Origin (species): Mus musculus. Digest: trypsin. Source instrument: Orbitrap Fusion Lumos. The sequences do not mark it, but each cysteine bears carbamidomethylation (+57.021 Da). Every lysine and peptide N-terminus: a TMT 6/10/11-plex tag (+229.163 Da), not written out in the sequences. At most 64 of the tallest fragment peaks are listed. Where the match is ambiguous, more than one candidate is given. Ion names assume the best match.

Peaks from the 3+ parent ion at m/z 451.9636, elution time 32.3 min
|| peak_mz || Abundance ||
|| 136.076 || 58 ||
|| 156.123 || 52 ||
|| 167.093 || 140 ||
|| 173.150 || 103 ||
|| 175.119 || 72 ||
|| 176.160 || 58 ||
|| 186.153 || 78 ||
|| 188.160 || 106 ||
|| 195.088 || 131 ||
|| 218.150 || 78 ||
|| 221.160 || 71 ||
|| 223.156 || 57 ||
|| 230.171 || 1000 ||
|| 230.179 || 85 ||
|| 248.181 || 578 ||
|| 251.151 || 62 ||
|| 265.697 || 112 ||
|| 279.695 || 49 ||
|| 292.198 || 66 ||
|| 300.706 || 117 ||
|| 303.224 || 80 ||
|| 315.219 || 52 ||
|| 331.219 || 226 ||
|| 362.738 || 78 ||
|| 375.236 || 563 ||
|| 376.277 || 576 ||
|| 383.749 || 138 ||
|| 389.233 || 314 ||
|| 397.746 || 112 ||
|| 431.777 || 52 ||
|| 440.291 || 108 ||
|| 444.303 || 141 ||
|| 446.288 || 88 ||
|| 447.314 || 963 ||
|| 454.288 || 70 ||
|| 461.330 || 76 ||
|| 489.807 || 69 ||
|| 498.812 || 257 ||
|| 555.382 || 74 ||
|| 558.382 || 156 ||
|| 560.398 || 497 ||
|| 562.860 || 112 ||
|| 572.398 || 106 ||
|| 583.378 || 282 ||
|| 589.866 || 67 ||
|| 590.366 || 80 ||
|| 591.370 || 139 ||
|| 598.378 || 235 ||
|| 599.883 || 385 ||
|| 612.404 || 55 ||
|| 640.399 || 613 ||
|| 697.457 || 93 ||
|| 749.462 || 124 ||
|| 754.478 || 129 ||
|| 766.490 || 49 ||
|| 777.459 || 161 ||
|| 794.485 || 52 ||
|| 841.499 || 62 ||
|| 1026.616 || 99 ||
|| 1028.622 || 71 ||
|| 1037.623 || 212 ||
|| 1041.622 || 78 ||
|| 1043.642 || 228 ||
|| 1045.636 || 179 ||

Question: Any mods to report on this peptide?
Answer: Modifications to report: none.

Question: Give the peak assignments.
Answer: 167.09 int GH-CO; 195.09 int GH; 223.16 int HL-CO; 230.17 whole tag; 251.15 int HL; 300.71 b3^2+; 303.22 a1; 331.22 b1; 376.28 y1; 389.23 b5-NH3^2+; 397.75 b5^2+; 444.30 b2; 446.29 p-NH3^3+; 447.31 y2; 454.29 b6^2+; 489.81 b7^2+; 560.40 y3; 583.38 b3-NH3; 640.40 b4-NH3; 697.46 y4; 754.48 y5; 766.49 a5; 777.46 b5-NH3; 794.49 b5

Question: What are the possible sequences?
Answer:
1) TLRGHLAK | 99%

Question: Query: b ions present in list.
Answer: b1, b2, b3, b5, b6 and b7.

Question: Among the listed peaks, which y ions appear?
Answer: y1, y2, y3, y4 and y5.

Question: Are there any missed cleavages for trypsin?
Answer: 1; cleavage was missed after R3.